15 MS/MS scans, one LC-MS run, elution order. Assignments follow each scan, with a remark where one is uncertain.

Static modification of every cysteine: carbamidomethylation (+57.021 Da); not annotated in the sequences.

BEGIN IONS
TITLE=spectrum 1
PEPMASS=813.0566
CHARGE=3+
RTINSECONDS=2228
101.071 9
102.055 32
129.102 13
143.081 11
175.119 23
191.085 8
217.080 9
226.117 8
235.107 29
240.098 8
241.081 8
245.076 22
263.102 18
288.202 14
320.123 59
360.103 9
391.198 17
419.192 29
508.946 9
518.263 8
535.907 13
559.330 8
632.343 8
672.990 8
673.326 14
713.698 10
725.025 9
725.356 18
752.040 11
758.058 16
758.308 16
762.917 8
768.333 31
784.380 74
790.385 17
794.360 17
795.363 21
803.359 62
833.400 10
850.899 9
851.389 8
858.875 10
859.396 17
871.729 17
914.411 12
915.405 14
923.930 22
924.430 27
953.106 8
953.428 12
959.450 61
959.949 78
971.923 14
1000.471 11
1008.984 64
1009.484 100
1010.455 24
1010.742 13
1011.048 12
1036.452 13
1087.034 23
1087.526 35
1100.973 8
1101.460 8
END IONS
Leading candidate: DFGVVAEQQQQHHQEDQQKR at M+2, probability 0.90
Peak assignments:
175.119  y_1
559.330  y_4
923.930  y_14^2
959.450  y_15^2
1008.984  y_16^2
1087.034  y_18^2
725.025  y_18^3
263.102  b_2
320.123  b_3
419.192  b_4
518.263  b_5
850.899  y_13-17^2
1000.471  y_16-17^2
235.107  a_2
391.198  a_4
101.071  Imm-Q
102.055  Imm-E
725.356  y_18^3 13C
924.430  y_14^2 13C
959.949  y_15^2 13C
1009.484  y_16^2 13C

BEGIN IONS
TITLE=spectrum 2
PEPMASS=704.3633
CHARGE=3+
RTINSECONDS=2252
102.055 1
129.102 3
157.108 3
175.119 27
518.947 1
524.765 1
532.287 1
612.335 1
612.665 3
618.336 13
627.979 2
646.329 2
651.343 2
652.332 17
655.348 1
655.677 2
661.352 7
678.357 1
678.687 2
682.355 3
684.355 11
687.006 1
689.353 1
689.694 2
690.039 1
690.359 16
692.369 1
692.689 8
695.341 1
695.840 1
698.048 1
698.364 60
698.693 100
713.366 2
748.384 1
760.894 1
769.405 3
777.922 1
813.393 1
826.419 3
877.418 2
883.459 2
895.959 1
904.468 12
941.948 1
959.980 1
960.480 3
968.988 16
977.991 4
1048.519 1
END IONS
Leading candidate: EEGQIPRPRPQHPERER, probability 0.45; other, probability 0.55
Peak assignments:
175.119  y_1
1048.519  y_8
524.765  y_8^2
651.343  y_10^2
777.922  y_12^2
618.336  y_15^3
661.352  y_16^3
532.287  b_9^2
713.366  b_12^2
826.419  b_14^2
904.468  b_15^2
968.988  b_16^2
157.108  y_1-18
769.405  y_12-17^2
895.959  b_15-17^2
959.980  b_16-18^2
960.480  b_16-17^2
102.055  a_1
698.364  p-18^3
698.693  p-17^3

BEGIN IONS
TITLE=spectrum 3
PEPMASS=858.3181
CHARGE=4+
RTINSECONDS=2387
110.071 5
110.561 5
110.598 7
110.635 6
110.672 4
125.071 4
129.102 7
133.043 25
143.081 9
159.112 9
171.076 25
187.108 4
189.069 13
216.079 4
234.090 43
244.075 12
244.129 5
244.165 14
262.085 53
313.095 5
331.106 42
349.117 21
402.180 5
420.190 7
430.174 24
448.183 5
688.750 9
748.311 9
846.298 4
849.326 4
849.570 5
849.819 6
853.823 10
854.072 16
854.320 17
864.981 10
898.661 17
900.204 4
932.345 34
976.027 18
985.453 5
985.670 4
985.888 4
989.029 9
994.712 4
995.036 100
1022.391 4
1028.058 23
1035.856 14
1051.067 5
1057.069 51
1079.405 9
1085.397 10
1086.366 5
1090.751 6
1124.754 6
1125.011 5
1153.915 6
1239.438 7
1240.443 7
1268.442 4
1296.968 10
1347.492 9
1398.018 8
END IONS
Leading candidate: CTSVGMTTGGGN[Deamidated]HVTCSCGEHCGCNPCSCPK, probability 0.90
Peak assignments:
244.165  y_2
748.311  y_6
1022.391  y_8
1079.405  y_9
1239.438  y_10
688.750  y_11^2
1035.856  y_17^2
1085.397  y_18^2
1153.915  y_19^2
1268.442  y_22^2
1296.968  y_23^2
864.981  y_23^3
1347.492  y_24^2
898.661  y_24^3
1398.018  y_25^2
932.345  y_25^3
976.027  y_26^3
995.036  y_27^3
1028.058  y_28^3
1057.069  y_29^3
1090.751  y_30^3
262.085  b_2
349.117  b_3
448.183  b_4
129.102  y_1-18
244.075  b_2-18
331.106  b_3-18
430.174  b_4-18
133.043  a_1
234.090  a_2
420.190  a_4
853.823  p-18^4
854.072  p-17^4
159.112  int. SV-28
187.108  int. SV
189.069  int. GM
244.129  int. SVG
110.071  Imm-H
854.320  p-17^4 13C
1240.443  y_10 13C

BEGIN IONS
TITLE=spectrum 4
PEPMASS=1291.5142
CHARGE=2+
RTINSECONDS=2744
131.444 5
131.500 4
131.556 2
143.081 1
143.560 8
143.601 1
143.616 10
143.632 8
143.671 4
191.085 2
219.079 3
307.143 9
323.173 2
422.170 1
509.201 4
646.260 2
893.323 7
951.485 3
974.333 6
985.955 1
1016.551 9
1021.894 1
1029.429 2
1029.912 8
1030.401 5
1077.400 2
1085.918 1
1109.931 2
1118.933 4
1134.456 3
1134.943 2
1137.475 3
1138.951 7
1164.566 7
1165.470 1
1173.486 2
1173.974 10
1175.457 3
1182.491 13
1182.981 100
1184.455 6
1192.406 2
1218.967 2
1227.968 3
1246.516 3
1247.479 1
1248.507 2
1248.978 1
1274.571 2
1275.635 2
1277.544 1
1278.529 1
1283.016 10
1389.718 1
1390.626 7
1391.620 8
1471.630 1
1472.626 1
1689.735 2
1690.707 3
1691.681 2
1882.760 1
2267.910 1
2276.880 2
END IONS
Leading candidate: SMPPQCSCEDIRLN[Deamidated]SCHSDCK, probability 0.85; other, probability 0.15
Peak assignments:
307.143  y_2
422.170  y_3
509.201  y_4
646.260  y_5
893.323  y_7
1277.544  y_10
1390.626  y_11
219.079  b_2
1192.406  b_10
191.085  a_2
323.173  int. PPQ
1391.620  y_11 13C

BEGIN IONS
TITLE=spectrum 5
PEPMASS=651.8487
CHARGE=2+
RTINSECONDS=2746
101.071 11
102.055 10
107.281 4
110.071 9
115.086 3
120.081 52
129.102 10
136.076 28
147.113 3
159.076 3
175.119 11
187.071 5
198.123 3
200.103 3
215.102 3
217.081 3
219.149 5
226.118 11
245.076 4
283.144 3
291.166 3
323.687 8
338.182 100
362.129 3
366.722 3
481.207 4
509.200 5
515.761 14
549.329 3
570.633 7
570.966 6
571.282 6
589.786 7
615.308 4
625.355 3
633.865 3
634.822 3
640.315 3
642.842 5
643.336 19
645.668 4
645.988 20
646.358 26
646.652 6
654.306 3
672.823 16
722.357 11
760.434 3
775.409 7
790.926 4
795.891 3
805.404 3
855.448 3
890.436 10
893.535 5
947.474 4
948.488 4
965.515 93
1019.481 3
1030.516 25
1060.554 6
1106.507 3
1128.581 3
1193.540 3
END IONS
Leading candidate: no confident match

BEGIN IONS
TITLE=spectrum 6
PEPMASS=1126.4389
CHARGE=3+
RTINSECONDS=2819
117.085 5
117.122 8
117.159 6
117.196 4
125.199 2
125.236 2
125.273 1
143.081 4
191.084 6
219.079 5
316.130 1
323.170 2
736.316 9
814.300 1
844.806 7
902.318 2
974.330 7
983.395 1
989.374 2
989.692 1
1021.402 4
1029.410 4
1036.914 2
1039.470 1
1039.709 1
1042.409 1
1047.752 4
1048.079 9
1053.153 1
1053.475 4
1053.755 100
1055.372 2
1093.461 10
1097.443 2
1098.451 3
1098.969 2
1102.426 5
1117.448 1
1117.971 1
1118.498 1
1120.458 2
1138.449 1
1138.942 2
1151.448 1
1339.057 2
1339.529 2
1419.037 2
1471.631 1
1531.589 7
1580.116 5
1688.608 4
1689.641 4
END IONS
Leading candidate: SMPPQCSCEDIRLN[Deamidated]SCHSDCKSCMCTR, probability 0.90
Peak assignments:
814.300  y_6
1102.426  y_8
1688.608  y_13
844.806  y_13^2
902.318  y_14^2
1036.914  y_16^2
1093.461  y_17^2
1419.037  y_22^2
1531.589  y_24^2
1021.402  y_24^3
1580.116  y_25^2
219.079  b_2
316.130  b_3
1138.449  b_19^2
191.084  a_2
323.170  int. PPQ
1138.942  b_19^2 13C

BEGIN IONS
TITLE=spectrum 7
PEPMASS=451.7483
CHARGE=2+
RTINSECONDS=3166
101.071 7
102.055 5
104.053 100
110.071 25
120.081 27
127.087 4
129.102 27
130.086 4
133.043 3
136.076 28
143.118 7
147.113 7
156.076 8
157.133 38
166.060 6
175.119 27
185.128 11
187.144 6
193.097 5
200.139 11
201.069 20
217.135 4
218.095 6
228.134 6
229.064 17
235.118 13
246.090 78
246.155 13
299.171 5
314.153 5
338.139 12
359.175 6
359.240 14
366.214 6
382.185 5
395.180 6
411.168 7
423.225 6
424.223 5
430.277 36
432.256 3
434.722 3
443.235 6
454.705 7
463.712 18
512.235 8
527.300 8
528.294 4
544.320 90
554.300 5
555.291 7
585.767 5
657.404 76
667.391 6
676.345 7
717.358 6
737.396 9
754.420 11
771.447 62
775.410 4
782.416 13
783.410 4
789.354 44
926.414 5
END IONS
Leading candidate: MNINALAR, probability 0.99
Peak assignments:
175.119  y_1
246.155  y_2
359.240  y_3
430.277  y_4
544.320  y_5
657.404  y_6
771.447  y_7
246.090  b_2
359.175  b_3
754.420  y_7-17
229.064  b_2-17
218.095  a_2
443.235  p-17^2
157.133  int. AL-28
185.128  int. AL
200.139  int. NI-28
228.134  int. NI
299.171  int. INA
104.053  Imm-M

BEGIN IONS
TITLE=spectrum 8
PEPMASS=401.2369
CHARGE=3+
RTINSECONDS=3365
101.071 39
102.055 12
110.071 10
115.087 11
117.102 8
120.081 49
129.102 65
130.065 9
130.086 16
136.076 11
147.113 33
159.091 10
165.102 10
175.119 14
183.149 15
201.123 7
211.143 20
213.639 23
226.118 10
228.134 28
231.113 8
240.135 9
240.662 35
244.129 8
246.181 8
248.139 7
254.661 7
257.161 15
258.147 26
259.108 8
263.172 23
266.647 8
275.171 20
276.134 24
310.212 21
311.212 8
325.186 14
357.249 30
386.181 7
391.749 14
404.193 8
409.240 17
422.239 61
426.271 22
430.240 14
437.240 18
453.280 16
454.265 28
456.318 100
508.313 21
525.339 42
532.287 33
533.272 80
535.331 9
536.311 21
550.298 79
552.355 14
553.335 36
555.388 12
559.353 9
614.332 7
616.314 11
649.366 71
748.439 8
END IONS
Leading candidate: N[Deamidated]KPLVVQFQK, probability 0.90
Peak assignments:
147.113  y_1
275.171  y_2
422.239  y_3
550.298  y_4
649.366  y_5
325.186  y_5^2
748.439  y_6
244.129  b_2
454.265  b_4
553.335  b_5
129.102  y_1-18
130.086  y_1-17
257.161  y_2-18
258.147  y_2-17
532.287  y_4-18
533.272  y_4-17
226.118  b_2-18
437.240  b_4-17
536.311  b_5-17
426.271  a_4
525.339  a_5
183.149  int. PL-28
211.143  int. PL
228.134  int. VQ
248.139  int. QF-28
276.134  int. QF
310.212  int. PLV
404.193  int. QFQ
101.071  Imm-Q
120.081  Imm-F

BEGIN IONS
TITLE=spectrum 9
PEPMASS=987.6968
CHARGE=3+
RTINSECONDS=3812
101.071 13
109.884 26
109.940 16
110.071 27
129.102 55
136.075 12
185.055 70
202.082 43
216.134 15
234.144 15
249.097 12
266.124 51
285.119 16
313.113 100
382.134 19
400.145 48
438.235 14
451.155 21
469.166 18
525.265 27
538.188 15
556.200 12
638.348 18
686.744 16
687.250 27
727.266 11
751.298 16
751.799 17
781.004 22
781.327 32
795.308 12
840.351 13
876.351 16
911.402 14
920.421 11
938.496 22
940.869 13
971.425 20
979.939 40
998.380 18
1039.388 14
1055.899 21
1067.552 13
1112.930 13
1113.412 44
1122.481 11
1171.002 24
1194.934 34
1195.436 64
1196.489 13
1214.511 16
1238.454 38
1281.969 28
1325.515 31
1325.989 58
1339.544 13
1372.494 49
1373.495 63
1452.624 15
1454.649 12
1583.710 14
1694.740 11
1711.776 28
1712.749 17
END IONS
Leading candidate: S[Dehydrated]DQSSSYDDDEYSKPCCDLCMCTR, probability 0.25; SD[Dehydrated]QSSSYDDDEYSKPCCDLCMCTR, probability 0.10; other, probability 0.65
Peak assignments (top candidate):
727.266  y_5
840.351  y_6
1372.494  y_10
686.744  y_10^2
185.055  b_2
313.113  b_3
400.145  b_4
382.134  b_4-18
469.166  b_5-18
556.200  b_6-18
285.119  a_3
101.071  Imm-Q
136.075  Imm-Y
687.250  y_10^2 13C
1373.495  y_10 13C

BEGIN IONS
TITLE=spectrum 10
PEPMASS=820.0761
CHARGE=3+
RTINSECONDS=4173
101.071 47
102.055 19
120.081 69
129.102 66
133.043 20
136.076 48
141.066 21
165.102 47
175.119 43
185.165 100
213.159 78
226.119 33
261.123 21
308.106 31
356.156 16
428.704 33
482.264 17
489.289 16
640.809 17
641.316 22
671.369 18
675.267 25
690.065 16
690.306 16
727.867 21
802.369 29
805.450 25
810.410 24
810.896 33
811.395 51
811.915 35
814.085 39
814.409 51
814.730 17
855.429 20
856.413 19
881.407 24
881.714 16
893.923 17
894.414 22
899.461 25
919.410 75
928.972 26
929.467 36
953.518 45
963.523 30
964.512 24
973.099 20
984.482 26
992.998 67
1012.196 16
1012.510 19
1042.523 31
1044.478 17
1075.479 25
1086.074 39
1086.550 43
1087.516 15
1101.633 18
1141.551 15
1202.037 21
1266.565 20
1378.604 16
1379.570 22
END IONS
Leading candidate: GTQSVQFSREPNNLYNLNTFK at M+1, probability 0.90
Peak assignments:
899.461  y_7
811.915  y_13^2
855.429  y_14^2
928.972  y_15^2
992.998  y_16^2
1042.523  y_17^2
129.102  y_1-18
984.482  y_16-17^2
1141.551  y_19-17^2
141.066  b_2-18
356.156  b_4-18
101.071  Imm-Q
102.055  Imm-E
120.081  Imm-F
136.076  Imm-Y
929.467  y_15^2 13C

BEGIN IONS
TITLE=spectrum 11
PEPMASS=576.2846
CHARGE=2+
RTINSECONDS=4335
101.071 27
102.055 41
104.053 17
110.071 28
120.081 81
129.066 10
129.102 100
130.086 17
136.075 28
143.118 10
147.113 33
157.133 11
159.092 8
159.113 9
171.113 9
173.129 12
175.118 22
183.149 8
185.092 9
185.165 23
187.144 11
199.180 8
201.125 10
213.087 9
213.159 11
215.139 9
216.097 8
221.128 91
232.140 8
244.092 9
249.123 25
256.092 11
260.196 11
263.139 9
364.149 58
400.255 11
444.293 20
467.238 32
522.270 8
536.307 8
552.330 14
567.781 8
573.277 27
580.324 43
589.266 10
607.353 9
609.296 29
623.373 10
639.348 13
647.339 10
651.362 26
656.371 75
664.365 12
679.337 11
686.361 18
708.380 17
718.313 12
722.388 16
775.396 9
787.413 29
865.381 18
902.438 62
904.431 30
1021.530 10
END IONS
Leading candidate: TFDMPDGVIR at M+1, probability 0.99
Peak assignments:
175.118  y_1
444.293  y_4
656.371  y_6
787.413  y_7
902.438  y_8
249.123  b_2
364.149  b_3
639.348  y_6-17
221.128  a_2
104.053  Imm-M
120.081  Imm-F

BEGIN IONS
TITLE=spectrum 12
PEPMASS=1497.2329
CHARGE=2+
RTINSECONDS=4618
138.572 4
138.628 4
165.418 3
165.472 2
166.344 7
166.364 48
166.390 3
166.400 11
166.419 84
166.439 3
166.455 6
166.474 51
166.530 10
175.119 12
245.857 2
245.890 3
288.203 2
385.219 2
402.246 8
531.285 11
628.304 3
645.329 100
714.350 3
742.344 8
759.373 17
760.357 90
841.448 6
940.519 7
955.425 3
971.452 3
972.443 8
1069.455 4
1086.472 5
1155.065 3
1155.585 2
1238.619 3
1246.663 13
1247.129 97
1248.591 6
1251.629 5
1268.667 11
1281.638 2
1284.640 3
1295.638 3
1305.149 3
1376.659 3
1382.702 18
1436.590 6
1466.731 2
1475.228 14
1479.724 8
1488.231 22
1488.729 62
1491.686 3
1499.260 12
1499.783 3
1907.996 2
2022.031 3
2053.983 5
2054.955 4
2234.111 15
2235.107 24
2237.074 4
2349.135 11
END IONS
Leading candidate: LQSGDALRVPSGTTYYVVNPDN[Deamidated]NENLR, probability 0.99
Peak assignments:
175.119  y_1
288.203  y_2
402.246  y_3
531.285  y_4
645.329  y_5
760.357  y_6
972.443  y_8
1086.472  y_9
1284.640  y_11
2053.983  y_18
1155.065  y_20^2
1247.129  y_22^2
1376.659  y_25^2
841.448  b_8
940.519  b_9
1907.996  b_18
2022.031  b_19
2234.111  b_21
2349.135  b_22
385.219  y_3-17
628.304  y_5-17
742.344  y_6-18
955.425  y_8-17
1069.455  y_9-17
1238.619  y_22-17^2
1295.638  y_23-18^2
1488.231  p-18^2
1488.729  p-17^2
2235.107  b_21 13C

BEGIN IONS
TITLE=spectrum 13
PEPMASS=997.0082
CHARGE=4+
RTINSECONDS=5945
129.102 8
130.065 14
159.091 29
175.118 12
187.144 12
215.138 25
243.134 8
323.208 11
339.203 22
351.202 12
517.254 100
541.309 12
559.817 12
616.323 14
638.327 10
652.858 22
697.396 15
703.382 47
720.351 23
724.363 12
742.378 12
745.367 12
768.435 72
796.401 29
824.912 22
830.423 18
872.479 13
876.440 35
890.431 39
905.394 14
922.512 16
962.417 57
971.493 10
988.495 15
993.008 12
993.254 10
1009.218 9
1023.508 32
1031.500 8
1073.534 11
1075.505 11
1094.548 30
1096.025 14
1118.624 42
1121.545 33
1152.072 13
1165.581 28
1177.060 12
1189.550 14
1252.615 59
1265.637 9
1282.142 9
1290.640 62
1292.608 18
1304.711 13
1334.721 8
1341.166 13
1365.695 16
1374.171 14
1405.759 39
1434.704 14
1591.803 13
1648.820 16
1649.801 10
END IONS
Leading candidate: GIRVN[Deamidated]GVAPGPVWTPIQPASKPAEMIQNLGCEVPMNR, probability 0.40; other, probability 0.60
Peak assignments:
175.118  y_1
517.254  y_4
616.323  y_5
745.367  y_6
905.394  y_7
962.417  y_8
1075.505  y_9
1189.550  y_10
1121.545  y_20^2
1290.640  y_23^2
1341.166  y_24^2
541.309  b_5
697.396  b_7
768.435  b_8
922.512  b_10
1118.624  b_12
559.817  b_12^2
1304.711  b_13
652.858  b_13^2
1405.759  b_14
703.382  b_14^2
872.479  b_17^2
1334.721  b_26^2
1177.060  y_21-17^2
1282.142  y_23-17^2
339.203  int. PIQ
351.202  int. PGPV
638.327  int. PGPVWT
159.091  Imm-W

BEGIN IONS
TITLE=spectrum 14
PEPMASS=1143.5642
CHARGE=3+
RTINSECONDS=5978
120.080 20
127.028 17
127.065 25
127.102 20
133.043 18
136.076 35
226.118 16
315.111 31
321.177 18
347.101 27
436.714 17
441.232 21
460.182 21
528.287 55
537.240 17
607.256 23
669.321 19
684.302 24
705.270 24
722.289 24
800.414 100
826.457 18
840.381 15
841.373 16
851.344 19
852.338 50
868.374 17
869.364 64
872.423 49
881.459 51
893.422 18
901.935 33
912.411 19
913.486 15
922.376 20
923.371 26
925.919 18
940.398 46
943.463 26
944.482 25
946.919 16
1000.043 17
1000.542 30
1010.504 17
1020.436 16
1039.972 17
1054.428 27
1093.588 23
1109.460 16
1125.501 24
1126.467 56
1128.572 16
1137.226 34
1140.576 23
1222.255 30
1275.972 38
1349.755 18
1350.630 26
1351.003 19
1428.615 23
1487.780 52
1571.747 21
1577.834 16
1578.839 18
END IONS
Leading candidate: RTPLMQVPVLVDLN[Deamidated]GNHLWVNCEQQYSSK at M+2, probability 0.30; RTPLMQVPVLVDLNGN[Deamidated]HLWVNCEQQYSSK at M+2, probability 0.10; other, probability 0.60
Peak assignments (top candidate):
321.177  y_3
1428.615  y_11
826.457  b_7
1349.755  b_12
1000.043  b_18^2
1137.226  p-17^3
133.043  Imm-C(cam)
136.076  Imm-Y
1000.542  b_18^2 13C

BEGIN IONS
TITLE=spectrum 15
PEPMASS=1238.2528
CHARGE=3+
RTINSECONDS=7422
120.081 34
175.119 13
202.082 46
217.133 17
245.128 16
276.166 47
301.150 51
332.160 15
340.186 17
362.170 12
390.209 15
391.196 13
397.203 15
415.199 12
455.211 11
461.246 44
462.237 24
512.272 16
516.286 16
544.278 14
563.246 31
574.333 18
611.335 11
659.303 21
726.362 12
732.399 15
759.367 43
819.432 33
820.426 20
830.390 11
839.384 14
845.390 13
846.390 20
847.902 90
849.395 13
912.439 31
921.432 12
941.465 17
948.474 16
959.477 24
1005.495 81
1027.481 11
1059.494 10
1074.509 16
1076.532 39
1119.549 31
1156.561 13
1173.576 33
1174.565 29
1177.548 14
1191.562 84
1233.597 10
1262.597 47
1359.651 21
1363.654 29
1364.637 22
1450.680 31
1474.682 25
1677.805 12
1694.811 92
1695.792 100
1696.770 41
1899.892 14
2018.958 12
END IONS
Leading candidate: SNVFDPVSLDVWDPLEGFPFSTAN[Deamidated]AGESSAIANTR at M+1, probability 0.90
Peak assignments:
175.119  y_1
276.166  y_2
390.209  y_3
461.246  y_4
574.333  y_5
732.399  y_7
819.432  y_8
948.474  y_9
1005.495  y_10
1076.532  y_11
1191.562  y_12
1262.597  y_13
1363.654  y_14
1450.680  y_15
1694.811  y_17
847.902  y_17^2
921.432  y_18^2
202.082  b_2
301.150  b_3
563.246  b_5
759.367  b_7
959.477  b_9
1074.509  b_10
1173.576  b_11
1359.651  b_12
1474.682  b_13
839.384  y_17-17^2
912.439  y_18-18^2
941.465  b_9-18
1156.561  b_11-17
217.133  int. FP-28
245.128  int. FP
332.160  int. PFS
340.186  int. PLE
362.170  int. VFD
455.211  int. DPLE
512.272  int. PVSLD
544.278  int. PLEGF
120.081  Imm-F

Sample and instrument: Experimental condition: material: tempeh; extract: SDS lysate, S-Trap tryptic peptides. Proteins were subjected to digestion with trypsin. Fragment spectra were generated by HCD and measured on Orbitrap Exploris 480.